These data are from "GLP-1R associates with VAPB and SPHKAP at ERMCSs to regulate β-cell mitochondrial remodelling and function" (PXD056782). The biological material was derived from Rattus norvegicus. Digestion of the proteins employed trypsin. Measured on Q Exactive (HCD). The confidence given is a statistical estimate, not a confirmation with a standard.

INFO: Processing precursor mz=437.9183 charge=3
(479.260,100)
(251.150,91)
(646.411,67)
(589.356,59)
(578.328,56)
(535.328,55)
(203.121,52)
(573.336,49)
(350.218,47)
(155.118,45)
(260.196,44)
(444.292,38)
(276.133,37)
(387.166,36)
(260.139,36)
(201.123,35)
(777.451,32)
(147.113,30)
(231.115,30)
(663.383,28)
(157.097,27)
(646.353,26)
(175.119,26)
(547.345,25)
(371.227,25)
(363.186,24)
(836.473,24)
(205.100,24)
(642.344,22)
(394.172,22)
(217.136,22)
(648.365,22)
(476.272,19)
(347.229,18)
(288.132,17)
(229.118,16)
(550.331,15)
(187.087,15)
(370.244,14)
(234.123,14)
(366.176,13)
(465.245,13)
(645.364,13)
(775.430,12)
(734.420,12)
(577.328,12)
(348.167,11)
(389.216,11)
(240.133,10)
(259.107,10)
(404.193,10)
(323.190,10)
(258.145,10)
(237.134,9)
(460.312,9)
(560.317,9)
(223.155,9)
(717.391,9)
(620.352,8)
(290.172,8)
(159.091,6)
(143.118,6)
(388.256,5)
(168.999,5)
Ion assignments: y1 +K at 147.113, y2 +L at 260.196, y3 +Q at 388.256, y4 +F at 535.328, y5 +Q at 663.383, y6 +A at 734.420, b2 +LH at 251.150, b3 +V at 350.218, b4 +E at 479.260, b4++ at 240.133, b5 +V at 578.328, b7++ +AQ at 389.216, y3-H2O at 370.244, y3-NH3 at 371.227, y5-NH3 at 646.353, y6-NH3 at 717.391, b5-H2O at 560.317, a2 at 223.155, a5 at 550.331, int HVE-H2O at 348.167, int HVE at 366.176, int QFQ at 404.193, int HVEV at 465.245
Best candidate: LHVEVAQFQLK
Certainty: 0.99
Other contenders: -
Molecular formula: C61H98N16O16
Monoisotopic mass: 1310.7347 Da
Mass error: -1.2 ppm
Backbone bonds with an ion: 9 of 10
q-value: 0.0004
From protein: 17S U2 SnRNP complex component HTATSF1 (Htatsf1, A6KSQ2)
Location: 211-221